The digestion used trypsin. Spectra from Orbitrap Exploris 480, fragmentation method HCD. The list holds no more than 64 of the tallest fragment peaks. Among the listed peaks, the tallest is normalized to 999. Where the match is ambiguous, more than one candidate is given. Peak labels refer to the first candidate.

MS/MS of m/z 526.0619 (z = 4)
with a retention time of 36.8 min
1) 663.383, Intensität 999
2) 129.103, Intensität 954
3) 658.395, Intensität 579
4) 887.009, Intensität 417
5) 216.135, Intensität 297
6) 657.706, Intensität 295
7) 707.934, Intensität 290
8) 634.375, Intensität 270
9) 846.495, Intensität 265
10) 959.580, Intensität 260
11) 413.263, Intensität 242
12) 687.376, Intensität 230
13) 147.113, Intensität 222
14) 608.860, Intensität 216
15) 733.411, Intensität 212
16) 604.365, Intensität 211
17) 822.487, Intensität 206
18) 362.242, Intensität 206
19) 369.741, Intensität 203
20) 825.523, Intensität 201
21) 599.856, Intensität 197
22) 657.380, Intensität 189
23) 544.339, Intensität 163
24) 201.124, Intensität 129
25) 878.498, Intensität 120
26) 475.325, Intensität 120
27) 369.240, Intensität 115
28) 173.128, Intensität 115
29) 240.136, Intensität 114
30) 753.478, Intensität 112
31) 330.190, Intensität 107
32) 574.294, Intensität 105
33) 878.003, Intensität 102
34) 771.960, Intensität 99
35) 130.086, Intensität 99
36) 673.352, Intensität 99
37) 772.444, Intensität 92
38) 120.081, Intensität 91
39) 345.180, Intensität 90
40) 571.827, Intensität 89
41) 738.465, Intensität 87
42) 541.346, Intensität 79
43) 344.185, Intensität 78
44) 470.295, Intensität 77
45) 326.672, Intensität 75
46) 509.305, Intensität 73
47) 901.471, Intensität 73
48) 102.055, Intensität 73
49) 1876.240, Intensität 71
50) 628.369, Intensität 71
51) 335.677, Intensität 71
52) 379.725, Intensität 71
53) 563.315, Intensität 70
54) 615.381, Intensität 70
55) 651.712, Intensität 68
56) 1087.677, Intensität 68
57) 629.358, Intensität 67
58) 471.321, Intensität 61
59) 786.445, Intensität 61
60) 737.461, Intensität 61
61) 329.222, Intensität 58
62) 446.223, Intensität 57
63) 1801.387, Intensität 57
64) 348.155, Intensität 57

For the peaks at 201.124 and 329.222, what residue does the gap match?
The interval measures 128.098 and matches lysine (K), residue mass 128.095.

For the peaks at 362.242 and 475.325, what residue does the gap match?
Gap: 113.083 | Match: leucine or isoleucine (L/I) | Residue mass: 113.084

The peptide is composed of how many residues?
18 amino acid residues.

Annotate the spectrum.
147.113 (y1+ +K), 362.242 (y3+ +SK), 475.325 (y4+ +I), 604.365 (y5+ +E), 733.411 (y6+ +E), 846.495 (y7+ +L), 959.580 (y8+ +L), 1087.677 (y9+ +K), 544.339 (y9++), 608.860 (y10++ +E), 658.395 (y11++ +V), 707.934 (y12++ +V), 771.960 (y13++ +Q), 822.487 (y14++ +T), 887.009 (y15++ +E), 634.375 (y16+++ +K), 663.383 (y17+++ +S), 201.124 (b2+ +IS), 329.222 (b3+ +K), 687.376 (b6+ +ETQ), 344.185 (b6++), 786.445 (b7+ +V), 571.827 (b10++ +VEK), 628.369 (b11++ +L), 129.103 (y1-H2O+), 130.086 (y1-NH3+), 599.856 (y10-H2O++), 878.003 (y15-H2O++), 878.498 (y15-NH3++), 335.677 (b6-NH3++), 563.315 (b10-NH3++), 173.128 (a2+), 216.135 (int SK), 345.180 (int SKE), 446.223 (int SKET), 102.055 (immonium E)

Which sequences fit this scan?
ISKETQVVEKLLEEISKK
Confidence: secure, 99%

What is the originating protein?
Protein pelota homolog (pelA, Q6M133, Methanococcus maripaludis), residues 253 to 270.